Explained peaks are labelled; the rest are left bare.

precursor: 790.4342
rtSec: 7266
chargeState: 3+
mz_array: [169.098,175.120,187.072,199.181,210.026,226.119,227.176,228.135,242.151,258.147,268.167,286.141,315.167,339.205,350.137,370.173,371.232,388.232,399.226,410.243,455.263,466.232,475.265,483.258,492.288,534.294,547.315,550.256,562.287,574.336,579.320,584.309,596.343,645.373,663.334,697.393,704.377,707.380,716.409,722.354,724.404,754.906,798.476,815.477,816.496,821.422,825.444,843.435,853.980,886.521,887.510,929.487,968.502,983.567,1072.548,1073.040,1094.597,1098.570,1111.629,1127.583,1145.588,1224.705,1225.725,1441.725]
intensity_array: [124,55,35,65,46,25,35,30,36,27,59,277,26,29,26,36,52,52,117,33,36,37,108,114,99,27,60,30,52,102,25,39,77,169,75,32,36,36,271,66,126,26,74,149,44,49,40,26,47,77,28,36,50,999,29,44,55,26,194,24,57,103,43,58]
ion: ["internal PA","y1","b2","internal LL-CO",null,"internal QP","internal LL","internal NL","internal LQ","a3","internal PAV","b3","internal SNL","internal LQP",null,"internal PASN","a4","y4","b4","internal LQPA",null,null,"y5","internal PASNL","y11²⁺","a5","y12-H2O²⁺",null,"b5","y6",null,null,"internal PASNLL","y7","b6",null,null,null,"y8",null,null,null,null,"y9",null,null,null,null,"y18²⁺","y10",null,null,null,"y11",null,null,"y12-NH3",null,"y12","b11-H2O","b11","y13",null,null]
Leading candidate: ADVIYTPASNLLQPAVAAVSAAAR
Certainty: 0.99
Chemical formula: C105H173N29O33 | Monoisotopic mass: 2368.2751 Da | Precursor mass error: +2.4 ppm | Matched intensity: 78% | Backbone bonds with an ion: 16 of 23 | Neutral mass: 2368.281 Da | Residues the ladder does not order: A1-D2, P7-L11

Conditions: Peptides were produced with trypsin as the protease. The instrument in this experiment was Q Exactive.